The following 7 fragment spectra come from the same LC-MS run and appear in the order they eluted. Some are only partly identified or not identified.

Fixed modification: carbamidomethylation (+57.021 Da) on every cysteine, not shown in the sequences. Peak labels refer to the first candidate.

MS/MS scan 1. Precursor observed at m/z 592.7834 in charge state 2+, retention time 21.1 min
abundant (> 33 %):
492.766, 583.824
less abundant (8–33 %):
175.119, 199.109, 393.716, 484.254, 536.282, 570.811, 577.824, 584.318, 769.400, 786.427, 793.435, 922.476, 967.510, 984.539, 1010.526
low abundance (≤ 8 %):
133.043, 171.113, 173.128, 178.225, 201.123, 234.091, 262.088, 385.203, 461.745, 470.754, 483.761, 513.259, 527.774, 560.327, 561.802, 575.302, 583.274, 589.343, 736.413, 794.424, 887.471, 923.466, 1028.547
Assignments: y5 589.343; y6 +F 736.413; y7 +G 793.435; y8 +E 922.476; y8²⁺ 461.745; b2 +CT 262.088; a1 133.043; a2 234.091; parent-H2O²⁺ 583.274
Rank 1: CTEGFNATRK picked at isotope +1, 80%

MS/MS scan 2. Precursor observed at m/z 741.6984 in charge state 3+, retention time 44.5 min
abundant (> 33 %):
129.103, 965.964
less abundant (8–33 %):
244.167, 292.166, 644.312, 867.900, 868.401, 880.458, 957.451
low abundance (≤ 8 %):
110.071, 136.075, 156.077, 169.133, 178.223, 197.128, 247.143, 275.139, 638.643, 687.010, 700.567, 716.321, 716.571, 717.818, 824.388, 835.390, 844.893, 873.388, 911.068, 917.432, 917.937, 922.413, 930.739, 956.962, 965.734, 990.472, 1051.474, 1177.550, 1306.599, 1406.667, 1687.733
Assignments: y2 +PK 244.167; y7 880.458; y9 +CH 1177.550; y10 +E 1306.599; y13²⁺ +NQV 824.388; y14²⁺ +S 867.900; y15²⁺ +V 917.432; y16²⁺ +P 965.964; y16³⁺ 644.312; y17³⁺ +K 687.010; b2 +YK 292.166; y1-H2O 129.103; y16-H2O²⁺ 956.962; y16-NH3²⁺ 957.451; b2-NH3 275.139; PV-CO internal 169.133; PV internal 197.128; imm. H 110.071; imm. Y 136.075; y14²⁺+i 868.401; y15²⁺+i 917.937
Rank 1: YKPVSNQVECHPYFTQPK picked at isotope +1, 90%

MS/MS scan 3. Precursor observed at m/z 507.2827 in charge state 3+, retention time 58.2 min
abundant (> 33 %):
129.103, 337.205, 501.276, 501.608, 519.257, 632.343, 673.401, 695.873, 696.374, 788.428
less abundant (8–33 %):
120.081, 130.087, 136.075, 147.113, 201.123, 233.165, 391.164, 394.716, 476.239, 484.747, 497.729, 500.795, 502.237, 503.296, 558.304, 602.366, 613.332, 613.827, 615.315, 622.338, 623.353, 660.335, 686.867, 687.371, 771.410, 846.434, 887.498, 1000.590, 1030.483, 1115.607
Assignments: y1 +K 147.113; y4 +RAE 503.296; y5 +V 602.366; y6 +A 673.401; y6²⁺ 337.205; y7 +D 788.428; y7²⁺ 394.716; y8 +V 887.498; y9 +L 1000.590; y9²⁺ 500.795; y10 +D 1115.607; y10²⁺ 558.304; y12²⁺ +FQ 695.873; b4 519.257; b5 +L 632.343; b7 +VD 846.434; b11²⁺ 622.338; b12²⁺ +E 686.867; y1-H2O 129.103; y1-NH3 130.087; y7-NH3 771.410; b4-NH3 502.237; b5-NH3 615.315; b11-NH3²⁺ 613.827; parent-NH3³⁺ 501.276; FQD internal 391.164; imm. F 120.081; parent-NH3³⁺+i 501.608; b12²⁺+i 687.371; y12²⁺+i 696.374
Rank 1: KFQDLVDAVRAEK picked at isotope +1, 99%

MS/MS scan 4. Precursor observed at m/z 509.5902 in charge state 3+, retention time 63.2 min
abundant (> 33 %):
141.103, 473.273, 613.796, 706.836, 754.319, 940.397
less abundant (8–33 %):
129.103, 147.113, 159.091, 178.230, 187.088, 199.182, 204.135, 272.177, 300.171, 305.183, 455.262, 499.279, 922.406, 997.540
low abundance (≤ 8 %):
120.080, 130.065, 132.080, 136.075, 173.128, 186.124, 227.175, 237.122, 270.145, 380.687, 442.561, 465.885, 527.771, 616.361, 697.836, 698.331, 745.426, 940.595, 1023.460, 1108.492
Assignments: y1 +K 147.113; y2 +G 204.135; y3 +T 305.183; y5 +PA 473.273; y9²⁺ 527.771; y11²⁺ +GD 613.796; y12²⁺ +W 706.836; b2 +LW 300.171; y1-H2O 129.103; y2-H2O 186.124; y5-H2O 455.262; y12-H2O²⁺ 697.836; a2 272.177; PAT internal 270.145; imm. F 120.080; imm. Y 136.075; imm. W 159.091; y12-H2O²⁺+i 698.331
Rank 1: LWGDRYFDPATGK picked at isotope +1, 99%

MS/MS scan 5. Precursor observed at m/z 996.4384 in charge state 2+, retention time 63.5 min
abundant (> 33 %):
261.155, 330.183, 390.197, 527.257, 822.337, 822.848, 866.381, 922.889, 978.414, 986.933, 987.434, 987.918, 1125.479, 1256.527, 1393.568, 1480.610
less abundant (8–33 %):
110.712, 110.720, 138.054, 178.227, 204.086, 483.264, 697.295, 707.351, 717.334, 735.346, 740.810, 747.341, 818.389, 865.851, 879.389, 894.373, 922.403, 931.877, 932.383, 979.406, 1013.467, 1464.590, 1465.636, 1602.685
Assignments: y3 +GGK 261.155; y4 +E 390.197; y5 +H 527.257; y7 +GY 747.341; y8 +A 818.389; y9 +C 978.414; y10 +F 1125.479; y11 +M 1256.527; y12 +H 1393.568; y12²⁺ 697.295; y13 +S 1480.610; y13²⁺ 740.810; y14²⁺ +Y 822.337; y16²⁺ +SI 922.403; b6 735.346; b7 +M 866.381; b8 +F 1013.467; b12 1464.590; b14²⁺ +HE 865.851; b15²⁺ +G 894.373; b16²⁺ +G 922.889; b3-H2O 330.183; b6-H2O 717.334; a6 707.351; parent-H2O²⁺ 986.933; parent-NH3²⁺ 987.434
Rank 1: FSIYSHMFCAGYHEGGK picked at isotope +1, 99%

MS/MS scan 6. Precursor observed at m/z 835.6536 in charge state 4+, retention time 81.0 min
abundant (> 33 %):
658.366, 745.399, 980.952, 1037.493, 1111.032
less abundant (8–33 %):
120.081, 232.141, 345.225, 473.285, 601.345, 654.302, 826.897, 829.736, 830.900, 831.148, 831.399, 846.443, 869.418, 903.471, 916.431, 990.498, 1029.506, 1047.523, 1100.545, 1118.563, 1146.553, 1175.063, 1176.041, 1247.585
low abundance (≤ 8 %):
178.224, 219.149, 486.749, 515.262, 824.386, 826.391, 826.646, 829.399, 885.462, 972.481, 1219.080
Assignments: y2 +GR 232.141; y3 +L 345.225; y4 +Q 473.285; y5 +Q 601.345; y6 +G 658.366; y7 +S 745.399; y8 +T 846.443; y9 +G 903.471; y10 +S 990.498; y11 +G 1047.523; y12 +A 1118.563; b7 869.418; b15²⁺ 916.431; b16²⁺ +E 980.952; b16³⁺ 654.302; b17²⁺ +I 1037.493; b18²⁺ +F 1111.032; b19²⁺ +A 1146.553; b20²⁺ +G 1175.063; y9-H2O 885.462; y10-H2O 972.481; y10-H2O²⁺ 486.749; y11-H2O 1029.506; y11-H2O²⁺ 515.262; y12-H2O 1100.545; a2 219.149; parent-H2O⁴⁺ 830.900; parent-NH3⁴⁺ 831.148; imm. F 120.081; parent-NH3⁴⁺+i 831.399
Rank 1: VFDLEQHPSCRYDALEIFAGSGTSGQQLGR picked at isotope +1, 99%

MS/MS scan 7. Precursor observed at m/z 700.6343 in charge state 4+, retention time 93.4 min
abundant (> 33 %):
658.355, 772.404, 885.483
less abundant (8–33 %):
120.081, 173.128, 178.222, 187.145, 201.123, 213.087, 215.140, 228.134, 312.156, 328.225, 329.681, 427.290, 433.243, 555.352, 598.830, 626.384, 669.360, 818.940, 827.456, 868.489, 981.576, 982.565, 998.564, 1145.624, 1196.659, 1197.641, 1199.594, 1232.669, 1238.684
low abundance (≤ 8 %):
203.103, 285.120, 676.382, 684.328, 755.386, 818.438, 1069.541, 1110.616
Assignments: y4 433.243; y6 +PQ 658.355; y6²⁺ 329.681; y7 +N 772.404; y8 +L 885.483; y9 +L 998.564; y11 +SF 1232.669; b2 +TL 215.140; b3 +L 328.225; b4 +V 427.290; b5 +Q 555.352; b6 +A 626.384; b9 +GGQ 868.489; b10 +I 981.576; b11 +E 1110.616; b12 +Q 1238.684; a2 187.145; IS-CO internal 173.128; IS internal 201.123; VQ internal 228.134; imm. F 120.081
Rank 1: TLLVQAGGQIEQISQSFLLNPQGQTK picked at isotope +1, 99%

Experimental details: Protein digestion was performed with trypsin. Instrument: Orbitrap Fusion Lumos, HCD.